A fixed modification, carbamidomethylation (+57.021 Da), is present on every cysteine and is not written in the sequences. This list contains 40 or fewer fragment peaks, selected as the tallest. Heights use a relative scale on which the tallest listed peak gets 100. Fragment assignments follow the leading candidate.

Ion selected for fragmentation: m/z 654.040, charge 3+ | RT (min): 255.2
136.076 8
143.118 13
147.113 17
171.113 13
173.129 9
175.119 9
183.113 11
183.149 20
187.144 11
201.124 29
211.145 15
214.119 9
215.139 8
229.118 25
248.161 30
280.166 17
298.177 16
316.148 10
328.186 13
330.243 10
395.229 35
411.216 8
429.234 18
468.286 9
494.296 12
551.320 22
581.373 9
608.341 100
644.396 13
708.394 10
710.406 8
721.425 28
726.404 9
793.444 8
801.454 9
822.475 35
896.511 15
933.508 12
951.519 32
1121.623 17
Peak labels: y1 +K at 147.113, y2 +T at 248.161, y3 +F at 395.229, y4 +V at 494.296, y5 +G at 551.320, y6 +G at 608.341, y7 +L at 721.425, y8 +T at 822.475, y9 +E at 951.519, y11 +GI at 1121.623, b2 +LD at 229.118, b3 +V at 328.186, b4 +T at 429.234, b7 +PLS at 726.404, b9 +LG at 896.511, y9-H2O at 933.508, b7-H2O at 708.394, a2 at 201.124, int. LG-CO at 143.118, int. LG at 171.113, int. PL-CO at 183.149, int. TL-CO at 187.144, int. PL at 211.145, int. GGV at 214.119, int. TL at 215.139, int. VTP-H2O at 280.166, int. VTP at 298.177, int. DVT at 316.148
Best candidate: LDVTPLSLGIETLGGVFTK [0.99]
Molecular formula: C90H150N20O28
Cleavages seen: 15 of 18
Taxon: Homo sapiens
Precursor neutral mass: 1959.098 Da
Residues the ladder does not order: L1-D2, P5-S7

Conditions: Sample species: Homo sapiens. Fragmentation = HCD.